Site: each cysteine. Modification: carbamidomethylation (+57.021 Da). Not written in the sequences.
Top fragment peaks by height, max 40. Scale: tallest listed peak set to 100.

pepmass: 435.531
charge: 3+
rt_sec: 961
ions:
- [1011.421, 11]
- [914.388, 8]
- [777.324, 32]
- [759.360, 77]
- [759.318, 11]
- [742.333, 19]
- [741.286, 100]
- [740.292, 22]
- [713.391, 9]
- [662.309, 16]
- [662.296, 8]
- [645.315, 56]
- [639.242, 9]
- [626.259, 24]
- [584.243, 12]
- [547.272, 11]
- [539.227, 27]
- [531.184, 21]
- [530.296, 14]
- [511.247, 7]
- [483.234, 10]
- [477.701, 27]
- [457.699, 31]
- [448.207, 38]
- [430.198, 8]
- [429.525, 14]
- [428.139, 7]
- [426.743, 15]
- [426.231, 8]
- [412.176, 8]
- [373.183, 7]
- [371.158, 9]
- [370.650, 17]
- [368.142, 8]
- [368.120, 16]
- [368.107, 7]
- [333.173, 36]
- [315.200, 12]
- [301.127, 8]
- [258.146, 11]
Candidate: QVYHDDVDGEK 99%
Chemical formula: C55H81N15O22
Theoretical neutral mass: 1303.5681 Da
Share of listed intensity explained: 62%
Source protein: VCBS repeat-containing protein (NEF87_004126, A0ABY6HWT4)
Residues: 253-263
Neutral mass: 1303.571 Da
Interpreted peaks: y2-H2O (258.15), YH internal (301.13), y3 (333.17), HDD internal (368.12), b6-H2O^2+ (370.65), b3-H2O (373.18), parent-H2O^3+ (429.53), y4-H2O (430.20), y4 (448.21), y8^2+ (457.70), b8-H2O^2+ (477.70), YHDD internal (531.18), y9^2+ (539.23), y5 (547.27), b5-NH3 (626.26), y6 (662.30), b6-H2O (740.29), b6-NH3 (741.29), y7-H2O (759.32), y7 (777.32), y8 (914.39), b9-H2O (1011.42)

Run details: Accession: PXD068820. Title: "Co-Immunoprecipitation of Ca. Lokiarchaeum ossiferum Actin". The sample was sourced from Candidatus Lokiarchaeum ossiferum. Experimental condition: material: formaldehyde-crosslinked cell lysate; treatment: IgG beads (control); extract: immunoprecipitation, on-bead digest. The peptides result from digestion with trypsin. Note that the instrument was timsTOF HT.